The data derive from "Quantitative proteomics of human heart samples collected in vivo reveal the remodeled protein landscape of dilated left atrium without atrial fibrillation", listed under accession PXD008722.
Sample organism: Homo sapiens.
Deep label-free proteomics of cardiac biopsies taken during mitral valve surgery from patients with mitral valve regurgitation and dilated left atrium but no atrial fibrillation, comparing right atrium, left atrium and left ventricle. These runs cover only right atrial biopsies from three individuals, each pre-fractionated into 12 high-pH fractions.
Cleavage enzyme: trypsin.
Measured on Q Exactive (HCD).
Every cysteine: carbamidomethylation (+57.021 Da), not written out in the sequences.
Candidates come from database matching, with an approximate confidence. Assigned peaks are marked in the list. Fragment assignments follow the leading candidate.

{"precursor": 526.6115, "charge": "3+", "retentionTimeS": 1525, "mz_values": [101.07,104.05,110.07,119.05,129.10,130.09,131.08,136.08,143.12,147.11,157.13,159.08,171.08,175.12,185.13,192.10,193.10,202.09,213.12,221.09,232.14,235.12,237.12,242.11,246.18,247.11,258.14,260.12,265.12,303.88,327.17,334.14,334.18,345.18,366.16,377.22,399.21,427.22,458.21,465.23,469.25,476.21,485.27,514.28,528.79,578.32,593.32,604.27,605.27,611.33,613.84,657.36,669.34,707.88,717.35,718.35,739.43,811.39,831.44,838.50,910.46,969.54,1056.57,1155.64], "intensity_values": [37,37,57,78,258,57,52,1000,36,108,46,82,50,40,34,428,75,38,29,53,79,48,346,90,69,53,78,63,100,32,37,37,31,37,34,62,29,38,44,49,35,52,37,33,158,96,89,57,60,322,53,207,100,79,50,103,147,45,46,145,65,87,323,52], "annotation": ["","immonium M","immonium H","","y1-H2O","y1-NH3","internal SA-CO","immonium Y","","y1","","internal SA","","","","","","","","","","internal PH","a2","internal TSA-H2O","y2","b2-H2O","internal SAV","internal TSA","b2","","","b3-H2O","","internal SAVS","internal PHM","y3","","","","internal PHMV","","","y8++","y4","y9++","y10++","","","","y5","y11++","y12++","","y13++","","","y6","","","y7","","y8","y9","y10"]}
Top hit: YTSAVSMVKPHMVK
Confidence: 0.99
Lower-ranked matches: none in contention
Mods: none
Formula: C70H116N18O19S2
Monoisotopic mass: 1576.8106 Da
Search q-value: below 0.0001
Protein: Coenzyme Q-binding protein COQ10 homolog A, mitochondrial (COQ10A, Q96MF6)
Organism: Homo sapiens
Precursor neutral mass: 1576.813 Da